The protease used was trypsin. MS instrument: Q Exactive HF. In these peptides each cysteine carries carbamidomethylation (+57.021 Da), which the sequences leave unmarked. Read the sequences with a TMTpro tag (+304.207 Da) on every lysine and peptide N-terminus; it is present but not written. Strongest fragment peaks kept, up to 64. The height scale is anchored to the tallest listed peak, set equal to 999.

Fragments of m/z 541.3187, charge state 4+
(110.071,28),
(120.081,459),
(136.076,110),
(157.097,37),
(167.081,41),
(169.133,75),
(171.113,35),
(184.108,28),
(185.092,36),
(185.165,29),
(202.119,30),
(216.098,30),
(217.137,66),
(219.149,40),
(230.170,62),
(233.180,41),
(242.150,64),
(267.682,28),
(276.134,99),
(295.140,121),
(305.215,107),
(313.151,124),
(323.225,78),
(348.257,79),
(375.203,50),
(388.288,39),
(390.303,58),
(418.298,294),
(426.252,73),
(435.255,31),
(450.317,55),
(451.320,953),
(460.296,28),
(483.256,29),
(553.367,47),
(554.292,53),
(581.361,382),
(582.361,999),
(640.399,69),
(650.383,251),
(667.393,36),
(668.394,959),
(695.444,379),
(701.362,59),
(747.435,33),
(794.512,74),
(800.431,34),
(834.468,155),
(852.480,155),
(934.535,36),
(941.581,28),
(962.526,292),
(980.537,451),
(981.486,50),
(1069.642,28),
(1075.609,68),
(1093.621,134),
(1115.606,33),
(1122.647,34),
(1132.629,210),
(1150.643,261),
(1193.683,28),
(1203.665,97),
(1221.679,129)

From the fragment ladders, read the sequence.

The precursor ion (m/z 541.3187, charge 4+) has a neutral mass of 2161.246 Da.

Beginning at water plus a proton (19.018), read the y ions from the C-terminus:
y1 451.320: +432.302 = K(+304.21)
y2 582.361: +131.041 = M
y3 695.444: +113.083 = L/I
y4 794.512: +99.068 = V
y5 941.581: +147.069 = F
y? 1069.642: +128.061 = perhaps Q, or A + G (order unknown)
Delta (MH+ - last y): 1092.61 = residues not identified by this step

b series (read from the N-terminus; start 1.007, a proton):
b1 418.298: +417.291 = L/I with the terminal +304.21
b2 581.361: +163.063 = Y
b3 668.394: +87.033 = S
b5 852.480: +184.086 = perhaps P + S (order unknown)
b6 980.537: +128.057 = Q
b7 1093.621: +113.084 = L/I
b8 1150.643: +57.022 = G
b9 1221.679: +71.036 = A

Result: LYS[184.086]QLGAFVLMK, incomplete where a mass is shown. L stands for leucine or isoleucine, which have the same mass.

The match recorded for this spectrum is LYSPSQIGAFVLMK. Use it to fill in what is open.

Gap 184.086 -> PS (184.085)
Total: 2161.247 Da calculated, 2161.246 Da from the precursor.

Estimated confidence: 99%
Labelled peaks: 120.08 imm F, 136.08 imm Y, 157.10 internal SP-CO, 167.08 internal SP-H2O, 171.11 internal IG, 185.09 internal SP, 216.10 internal SQ, 242.15 internal QI, 276.13 internal GAF, 295.14 internal PSQ-H2O, 305.22 intact tag, 313.15 internal PSQ, 375.20 internal GAFV, 390.30 a1, 418.30 b1, 451.32 y1, 483.26 internal PSQIG, 553.37 a2, 554.29 internal PSQIGA, 581.36 b2, 582.36 y2, 640.40 a3, 650.38 b3-H2O, 668.39 b3, 695.44 y3, 747.44 b4-H2O, 794.51 y4, 834.47 b5-H2O, 852.48 b5, 941.58 y5, 962.53 b6-H2O, 980.54 b6, 1069.64 y7, 1075.61 b7-H2O, 1093.62 b7, 1122.65 a8, 1132.63 b8-H2O, 1150.64 b8, 1193.68 a9, 1203.67 b9-H2O, 1221.68 b9